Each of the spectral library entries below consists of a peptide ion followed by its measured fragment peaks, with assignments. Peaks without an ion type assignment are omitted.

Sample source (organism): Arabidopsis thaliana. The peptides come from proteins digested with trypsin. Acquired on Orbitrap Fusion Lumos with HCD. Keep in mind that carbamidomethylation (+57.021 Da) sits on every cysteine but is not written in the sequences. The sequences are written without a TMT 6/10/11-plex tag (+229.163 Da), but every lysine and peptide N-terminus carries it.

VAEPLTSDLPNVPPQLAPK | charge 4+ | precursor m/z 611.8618
230.170; 42 "whole tag"
237.168; 22 "y2²⁺"
323.171; 19 "int PPQ"
376.276; 100 "y1"
473.328; 97 "y2"
490.311; 62 "y7²⁺"
507.293; 17 "int PPQLA"
529.318; 56 "b3"
544.366; 19 "y3"
739.455; 34 "b5"
882.563; 12 "y6"
979.616; 14 "y7"
1042.559; 32 "b8"
1155.646; 15 "b9"
Conf.: 0.99

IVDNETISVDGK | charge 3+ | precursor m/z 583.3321
159.113; 15 "int SV-CO"
187.108; 6 "int SV"
230.170; 19 "whole tag"
343.255; 14 "b1"
376.277; 16 "y1"
433.298; 73 "y2"
442.324; 28 "b2"
548.325; 100 "y3"
557.350; 26 "b3"
647.393; 24 "y4"
671.394; 29 "b4"
716.418; 5 "y5-H2O"
734.426; 57 "y5"
772.442; 9 "a5"
800.437; 45 "b5"
847.512; 7 "y6"
873.491; 6 "a6"
883.474; 45 "b6-H2O"
901.484; 41 "b6"
1014.569; 5 "b7"
1083.589; 18 "b8-H2O"
1101.600; 5 "b8"
Conf.: 0.99

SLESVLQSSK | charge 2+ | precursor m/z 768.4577
230.171; 100 "whole tag"
317.203; 33 "b1"
376.277; 38 "y1"
430.288; 19 "b2"
463.309; 24 "y2"
531.335; 12 "a3"
550.342; 48 "y3"
559.331; 53 "b3"
646.363; 54 "b4"
678.401; 45 "y4"
717.437; 22 "a5"
727.421; 11 "b5-H2O"
745.433; 59 "b5"
759.453; 50 "precursor-H2O²⁺"
791.486; 56 "y5"
858.517; 47 "b6"
890.555; 19 "y6"
977.587; 47 "y7"
986.576; 37 "b7"
1073.610; 14 "b8"
1106.632; 21 "y8"
1219.713; 19 "y9"
Conf.: 0.99

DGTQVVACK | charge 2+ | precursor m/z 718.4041
230.170; 100 "whole tag"
345.198; 35 "b1"
376.277; 37 "y1"
402.219; 10 "b2"
475.273; 15 "a3"
503.267; 23 "b3"
536.308; 36 "y2"
603.331; 12 "a4"
607.345; 66 "y3"
631.326; 53 "b4"
702.400; 21 "a5"
706.414; 46 "y4"
709.399; 18 "precursor-H2O²⁺"
709.893; 18 "precursor-NH3²⁺"
730.395; 70 "b5"
805.482; 20 "y5"
829.464; 57 "b6"
900.500; 28 "b7"
933.540; 12 "y6"
1032.536; 7 "a8"
1060.529; 10 "b8"
1091.611; 28 "y8"
Conf.: 0.99

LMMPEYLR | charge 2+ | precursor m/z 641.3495
136.076; 61 "immonium Y"
175.119; 60 "y1"
230.170; 100 "whole tag"
315.260; 18 "a1"
343.254; 38 "b1"
451.267; 26 "y3"
474.295; 34 "b2"
605.336; 52 "b3"
677.362; 29 "y5"
808.402; 16 "y6"
831.430; 79 "b5"
939.442; 44 "y7"
994.496; 28 "b6"
Conf.: 0.99

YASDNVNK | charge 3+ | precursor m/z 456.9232
136.076; 18 "immonium Y"
230.171; 71 "whole tag"
365.240; 6 "a1"
376.277; 56 "y1"
393.234; 26 "b1"
464.272; 28 "b2"
473.293; 21 "y2-NH3"
490.320; 100 "y2"
533.293; 13 "b3-H2O"
551.304; 19 "b3"
589.388; 7 "y3"
666.331; 91 "b4"
752.380; 14 "a5"
762.366; 6 "b5-H2O"
780.374; 62 "b5"
Conf.: 0.99